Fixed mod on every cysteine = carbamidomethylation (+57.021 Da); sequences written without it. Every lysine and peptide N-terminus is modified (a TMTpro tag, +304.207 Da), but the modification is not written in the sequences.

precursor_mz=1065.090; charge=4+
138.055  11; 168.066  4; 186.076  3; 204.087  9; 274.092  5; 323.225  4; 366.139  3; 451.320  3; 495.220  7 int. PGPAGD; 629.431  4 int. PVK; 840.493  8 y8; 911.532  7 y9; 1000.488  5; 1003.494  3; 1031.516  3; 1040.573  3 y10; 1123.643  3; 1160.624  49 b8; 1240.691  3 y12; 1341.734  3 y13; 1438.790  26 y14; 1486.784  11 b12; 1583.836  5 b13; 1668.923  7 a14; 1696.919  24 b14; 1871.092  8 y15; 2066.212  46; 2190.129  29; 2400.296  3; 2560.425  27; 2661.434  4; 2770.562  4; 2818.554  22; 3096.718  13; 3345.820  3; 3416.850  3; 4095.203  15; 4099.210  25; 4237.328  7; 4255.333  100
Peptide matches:
  ETSGRPLDPTGAPLPGPAGDPVKPTSLEAPSAPLLSR 0.90
Mods: only the fixed ones | Elemental formula: C176[13C]14H312N46[15N]4O59 | Calculated mass: 4256.3302 Da | Source protein: Patatin-like phospholipase domain containing 6 (Pnpla6, M0R715) | Protein positions: 366-402

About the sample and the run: Sample species: Rattus norvegicus. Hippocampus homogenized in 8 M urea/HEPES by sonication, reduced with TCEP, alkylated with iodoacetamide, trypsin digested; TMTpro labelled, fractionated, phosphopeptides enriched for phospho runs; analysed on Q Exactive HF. Protease used: trypsin. Which instrument? Q Exactive HF.